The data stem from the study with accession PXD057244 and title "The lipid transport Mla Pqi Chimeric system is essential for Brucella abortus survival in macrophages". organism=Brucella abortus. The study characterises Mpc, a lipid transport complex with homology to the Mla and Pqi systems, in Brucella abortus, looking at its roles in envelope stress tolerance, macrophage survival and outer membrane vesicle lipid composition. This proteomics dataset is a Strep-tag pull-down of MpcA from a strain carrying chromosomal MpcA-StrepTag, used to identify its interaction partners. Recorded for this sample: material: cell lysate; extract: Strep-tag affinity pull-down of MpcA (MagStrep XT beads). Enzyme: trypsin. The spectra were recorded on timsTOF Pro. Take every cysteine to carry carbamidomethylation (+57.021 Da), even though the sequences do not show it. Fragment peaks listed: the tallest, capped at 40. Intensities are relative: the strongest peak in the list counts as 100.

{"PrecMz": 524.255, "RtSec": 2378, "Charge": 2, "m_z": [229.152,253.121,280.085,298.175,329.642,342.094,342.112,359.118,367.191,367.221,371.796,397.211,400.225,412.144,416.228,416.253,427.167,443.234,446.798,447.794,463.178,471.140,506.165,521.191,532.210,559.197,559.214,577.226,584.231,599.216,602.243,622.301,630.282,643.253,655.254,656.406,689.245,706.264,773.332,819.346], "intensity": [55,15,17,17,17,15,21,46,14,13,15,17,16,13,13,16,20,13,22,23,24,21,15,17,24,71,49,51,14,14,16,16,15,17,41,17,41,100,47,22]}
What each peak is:
mz,ion
229.152,y2
463.178,b4
577.226,b5
706.264,b6
819.346,b7
559.214,b5-H2O
689.245,b6-NH3
359.118,EDN internal
Peptide: FAEDNEIPL
Assignment confidence: secure
Modified residues: none; Formula: C47H70N10O17; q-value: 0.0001; Species: Brucella abortus; Neutral mass: 1046.495 Da; Stretches of unproven order: F1-D4, P8-L9